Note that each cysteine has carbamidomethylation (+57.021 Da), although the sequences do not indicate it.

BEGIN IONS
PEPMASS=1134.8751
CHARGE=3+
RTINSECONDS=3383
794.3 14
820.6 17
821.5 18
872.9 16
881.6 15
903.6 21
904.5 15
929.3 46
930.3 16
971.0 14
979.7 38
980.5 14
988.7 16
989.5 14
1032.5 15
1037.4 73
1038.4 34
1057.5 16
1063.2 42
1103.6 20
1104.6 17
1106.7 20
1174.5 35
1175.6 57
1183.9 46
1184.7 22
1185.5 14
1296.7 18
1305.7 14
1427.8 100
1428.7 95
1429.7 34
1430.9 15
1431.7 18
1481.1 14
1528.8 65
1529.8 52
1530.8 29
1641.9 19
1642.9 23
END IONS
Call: TDTSHHDQDHPTFNKITPNLAEFAFSLYR
Confidence: fairly confident
Also possible: none
Modified residues: none | Molecular formula: C152H220N42O48 | Theoretical neutral mass: 3401.6065 Da | Backbone bonds with an ion: 11 of 28 | Protein: Alpha-1-antitrypsin (SERPINA1, P01009) | Position in protein: 35-63 | Order taken from the database: T1-D2, T3-H5, H6-D7, Q8-D9, P11-K15, P18-L20, F23-R29
Annotation: y7 = 903.6, y8 = 1032.5, y9 = 1103.6, y12 = 1427.8, y13 = 1528.8, y14 = 1641.9, y14++ = 821.5, y20++ = 1183.9, y24++ = 1431.7, y27+++ = 1063.2, b7 = 794.3, b9 = 1037.4, b10 = 1174.5, b15++ = 881.6, b17++ = 988.7, b17-H2O++ = 979.7, y7 isotope = 904.5, b9 isotope = 1038.4, y9 isotope = 1104.6, y12 isotope = 1428.7, y13 isotope = 1529.8

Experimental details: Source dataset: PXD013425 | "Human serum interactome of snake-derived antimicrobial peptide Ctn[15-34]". Sampled organism(s): Homo sapiens. Digestion: trypsin. MS2 spectra: CID, acquired on LTQ Orbitrap Velos. Low-resolution MS/MS; allow 0.5 m/z on fragment masses.